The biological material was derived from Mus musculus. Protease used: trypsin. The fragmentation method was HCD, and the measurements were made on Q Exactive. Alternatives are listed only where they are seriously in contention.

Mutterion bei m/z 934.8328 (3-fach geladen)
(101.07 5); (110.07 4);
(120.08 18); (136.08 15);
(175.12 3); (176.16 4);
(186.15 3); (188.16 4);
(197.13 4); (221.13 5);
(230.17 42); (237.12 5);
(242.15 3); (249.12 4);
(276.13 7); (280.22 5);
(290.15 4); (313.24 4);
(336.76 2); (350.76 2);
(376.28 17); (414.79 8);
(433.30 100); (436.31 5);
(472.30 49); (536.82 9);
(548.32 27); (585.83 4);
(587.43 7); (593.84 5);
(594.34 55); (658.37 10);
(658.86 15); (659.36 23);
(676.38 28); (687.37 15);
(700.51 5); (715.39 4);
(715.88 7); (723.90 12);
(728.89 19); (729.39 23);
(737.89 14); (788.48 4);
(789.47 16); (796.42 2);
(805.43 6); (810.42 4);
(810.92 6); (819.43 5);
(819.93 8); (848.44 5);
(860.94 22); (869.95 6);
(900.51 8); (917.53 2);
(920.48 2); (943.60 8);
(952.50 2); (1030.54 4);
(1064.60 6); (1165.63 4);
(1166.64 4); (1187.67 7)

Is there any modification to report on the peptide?
Yes, it has a TMT 6/10/11-plex tag on the N-terminus, a TMT 6/10/11-plex tag on K1 and a TMT 6/10/11-plex tag on K18.

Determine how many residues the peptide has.
Length: 18 residues.

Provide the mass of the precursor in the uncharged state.
Taking the proton mass 1.00728 off the m/z and then multiplying by 3 gives 2801.477 Da.

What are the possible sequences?
- [+229.1629]-K[+229.1629]LQDEDEGTYTFQIQDGK[+229.1629]	almost certain

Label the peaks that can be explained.
immonium Q 101.07
immonium F 120.08
immonium Y 136.08
int. TF-CO 221.13
cleaved tag 230.17
int. LQ 242.15
int. TF 249.12
int. FQ 276.13
b2++ 350.76
y1 376.28
b3++ 414.79
y2 433.30
b4++ 472.30
b5++ 536.82
y3 548.32
b1 587.43
b6++ 594.34
y4-H2O 658.37
b7++ 658.86
y4-NH3 659.36
y4 676.38
b8++ 687.37
b2 700.51
b9-H2O++ 728.89
b9-H2O++ iso1 729.39
b9++ 737.89
y5 789.47
b10-H2O++ 810.42
b10-NH3++ 810.92
b10++ 819.43
b10++ iso1 819.93
b11-H2O++ 860.94
b11++ 869.95
y6-NH3 900.51
y6 917.53
b4 943.60
y7 1064.60
y8 1165.63
y8 iso1 1166.64
b6 1187.67

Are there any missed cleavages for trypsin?
Uncut after K1; total 1.

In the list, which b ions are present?
b1, b2, b3, b4, b5, b6, b7, b8, b9, b10 and b11.

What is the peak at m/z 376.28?
m/z 376.28 is due to y1, that is, the last residue (K), charge 1+.

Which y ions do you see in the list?
y1, y2, y3, y4, y5, y6, y7 and y8.